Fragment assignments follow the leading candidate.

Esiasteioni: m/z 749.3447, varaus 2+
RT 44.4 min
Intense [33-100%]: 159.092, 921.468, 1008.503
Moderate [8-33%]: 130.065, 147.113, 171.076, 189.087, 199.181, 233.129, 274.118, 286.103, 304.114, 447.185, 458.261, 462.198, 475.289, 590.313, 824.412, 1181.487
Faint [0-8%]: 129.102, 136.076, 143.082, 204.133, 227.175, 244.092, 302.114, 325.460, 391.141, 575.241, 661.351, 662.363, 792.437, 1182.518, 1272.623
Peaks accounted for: 147.113 [y1 +K], 475.289 [y4 +QSI], 590.313 [y5 +D], 661.351 [y6 +A], 824.412 [y7 +Y], 921.468 [y8 +P], 1008.503 [y9 +S], 189.087 [b2 +ST], 304.114 [b3 +D], 129.102 [y1-H2O], 458.261 [y4-NH3], 171.076 [b2-H2O], 286.103 [b3-H2O], 244.092 [int. DQ], 274.118 [int. WS], 302.114 [int. DW], 447.185 [int. PYAD], 136.076 [Imm-Y], 159.092 [Imm-W]
Potential peptides:
- STDWSPYADQSIK (confidence 99%)
Formula: C66H96N16O24
Calculated monoisotopic mass: 1496.6783 Da
Precursor mass error: -2.3 ppm
Bond coverage: 9 of 12
Protein match: Angiotensin-converting enzyme 2 (ACE2, Q9BYF1)
Location: 607-619
Taxon: Homo sapiens
Order taken from the database: S1-T2, Q10-I12

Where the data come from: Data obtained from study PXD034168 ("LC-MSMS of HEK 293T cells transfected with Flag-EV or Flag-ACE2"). organism=Homo sapiens. Recorded for this sample: strain: HEK293T; material: cell lysate; genotype: Flag-ACE2 overexpression; treatment: bait: Flag-ACE2; extract: anti-FLAG M2 immunoprecipitation, whole gel lane. The peptides come from proteins digested with trypsin. Instrument: Q Exactive HF, HCD.